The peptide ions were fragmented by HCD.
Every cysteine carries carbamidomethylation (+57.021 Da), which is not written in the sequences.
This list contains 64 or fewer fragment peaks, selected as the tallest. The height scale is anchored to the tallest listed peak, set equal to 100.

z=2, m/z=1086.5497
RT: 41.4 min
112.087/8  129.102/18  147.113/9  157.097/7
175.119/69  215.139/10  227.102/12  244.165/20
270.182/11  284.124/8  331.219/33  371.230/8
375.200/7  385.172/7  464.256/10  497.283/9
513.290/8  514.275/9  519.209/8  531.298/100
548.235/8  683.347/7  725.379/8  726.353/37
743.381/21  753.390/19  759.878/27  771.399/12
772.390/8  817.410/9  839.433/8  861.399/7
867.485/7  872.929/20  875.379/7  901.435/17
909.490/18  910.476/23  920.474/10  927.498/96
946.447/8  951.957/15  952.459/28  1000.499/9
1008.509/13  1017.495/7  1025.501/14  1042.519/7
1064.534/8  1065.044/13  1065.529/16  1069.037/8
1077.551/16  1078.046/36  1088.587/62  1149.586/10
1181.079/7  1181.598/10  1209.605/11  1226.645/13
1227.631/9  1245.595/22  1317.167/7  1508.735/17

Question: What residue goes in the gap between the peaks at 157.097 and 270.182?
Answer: A gap of 113.085 fits leucine or isoleucine (L/I), residue mass 113.084.

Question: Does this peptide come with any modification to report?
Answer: No, none.

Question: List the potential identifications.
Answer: GVLTGPEYEALDALPDAERR
P(correct): 0.99
Also possible: none

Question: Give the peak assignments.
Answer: 112.09 [imm. R-NH3], 129.10 [a2+], 157.10 [b2+], 175.12 [y1+], 215.14 [int(LT)], 227.10 [int(PE)], 270.18 [b3+], 284.12 [int(GPE)], 331.22 [y2+], 371.23 [b4+], 385.17 [int(TGPE)], 513.29 [y4-H2O+], 514.28 [y4-NH3+], 519.21 [int(PEYE)], 531.30 [y4+], 725.38 [y6-H2O+], 726.35 [y6-NH3+], 743.38 [y6+], 759.88 [y13++], 817.41 [b8+], 839.43 [y7-NH3+], 872.93 [y15++], 901.44 [y16++], 909.49 [y8-H2O+], 910.48 [y8-NH3+], 927.50 [y8+], 946.45 [b9+], 951.96 [y17++], 952.46 [y17++ isotope], 1008.51 [y18++], 1017.50 [b10+], 1025.50 [y9-NH3+], 1042.52 [y9+], 1077.55 [p-H2O++], 1078.05 [p-NH3++], 1209.61 [y11-NH3+], 1226.65 [y11+], 1245.60 [b12+], 1508.74 [b15-H2O+]